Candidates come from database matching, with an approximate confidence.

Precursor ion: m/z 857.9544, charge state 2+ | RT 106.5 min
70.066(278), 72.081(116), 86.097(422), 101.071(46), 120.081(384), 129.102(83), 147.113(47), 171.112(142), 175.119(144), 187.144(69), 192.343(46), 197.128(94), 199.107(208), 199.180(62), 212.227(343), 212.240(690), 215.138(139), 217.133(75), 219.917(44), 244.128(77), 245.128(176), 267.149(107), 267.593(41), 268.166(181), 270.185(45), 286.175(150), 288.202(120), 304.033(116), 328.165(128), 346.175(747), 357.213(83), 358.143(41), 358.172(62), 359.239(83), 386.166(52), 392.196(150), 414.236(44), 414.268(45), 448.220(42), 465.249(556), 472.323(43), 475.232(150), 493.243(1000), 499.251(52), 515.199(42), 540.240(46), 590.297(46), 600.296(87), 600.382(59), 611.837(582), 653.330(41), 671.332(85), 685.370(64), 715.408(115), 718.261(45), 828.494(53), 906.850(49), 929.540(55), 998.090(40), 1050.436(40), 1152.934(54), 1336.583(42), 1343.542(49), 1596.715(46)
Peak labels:
b4 493.243
b3 346.175
y12^2+ 611.837
a4 465.249
immonium L/I 86.097
immonium F 120.081
immonium P 70.066
b2 199.107
int(GPL) 268.166
int(PF) 245.128
b4-H2O 475.232
int(PFF) 392.196
a2 171.112
int(IT) 215.138
b3-H2O 328.165
int(IT-H2O) 197.128
y1-H2O 129.102
int(PF-CO) 217.133
int(IT-CO) 187.144
y13^2+ 685.370
y1 147.113
b5 590.297
y4 414.268
Likeliest peptide: TPFFPPDTPITSGPLK
Estimated confidence: 90%
Molecular formula: C82H123N17O23
Precursor mass error: -2.1 ppm
Backbone bonds with an ion: 6 of 15
Protein match: Glycogen debranching enzyme (CNAG_04879, J9VS96)
Order not shown by the fragments: T1-P2, P6-S12, G13-L15

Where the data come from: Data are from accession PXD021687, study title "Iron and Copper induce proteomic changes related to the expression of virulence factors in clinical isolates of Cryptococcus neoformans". The biological material was derived from Cryptococcus neoformans VNI. The study asks how combined iron and copper exposure changes the cytoplasmic proteome of two clinical isolates of Cryptococcus neoformans var. grubii VNI with high and low pathogenicity. Each isolate was grown in minimal medium with or without 50 µM iron plus 500 µM copper, in four biological replicates, and the conditions were compared by label-free quantitative proteomics. Sample conditions: strain: clinical isolate 2807 (VNI); material: cytoplasmic protein extract of yeast cells; medium: minimal medium. Enzymatic digestion was performed using trypsin. The data come from Q Exactive HF.